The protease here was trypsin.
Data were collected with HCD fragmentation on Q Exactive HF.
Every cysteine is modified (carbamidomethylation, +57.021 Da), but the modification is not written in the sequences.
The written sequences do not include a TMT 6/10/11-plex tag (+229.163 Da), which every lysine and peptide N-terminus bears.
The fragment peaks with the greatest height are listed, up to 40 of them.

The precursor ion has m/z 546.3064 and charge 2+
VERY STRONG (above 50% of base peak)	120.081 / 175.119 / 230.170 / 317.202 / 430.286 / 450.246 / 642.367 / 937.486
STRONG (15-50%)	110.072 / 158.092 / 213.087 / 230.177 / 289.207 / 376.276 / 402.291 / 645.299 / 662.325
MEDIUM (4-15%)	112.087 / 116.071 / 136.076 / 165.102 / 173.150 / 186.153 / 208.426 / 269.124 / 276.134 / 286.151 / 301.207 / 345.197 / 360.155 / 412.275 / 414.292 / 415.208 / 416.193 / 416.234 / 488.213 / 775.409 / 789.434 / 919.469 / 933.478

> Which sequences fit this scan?
SIPDFQR
Probability correct: 0.98

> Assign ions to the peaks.
175.119 -> y1, 450.246 -> y3, 662.325 -> y5, 775.409 -> y6, 317.202 -> b1, 430.286 -> b2, 642.367 -> b4, 789.434 -> b5, 158.092 -> y1-NH3, 286.151 -> y2-NH3, 645.299 -> y5-NH3, 412.275 -> b2-H2O, 289.207 -> a1, 402.291 -> a2, 213.087 -> internal PD, 276.134 -> internal FQ, 360.155 -> internal PDF, 488.213 -> internal PDFQ, 112.087 -> imm(R-NH3), 120.081 -> imm(F), 230.170 -> cleaved tag

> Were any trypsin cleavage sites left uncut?
It has none.

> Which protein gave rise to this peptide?
Ubiquitin carboxyl-terminal hydrolase 5 (USP5, P45974), residues 346 to 352.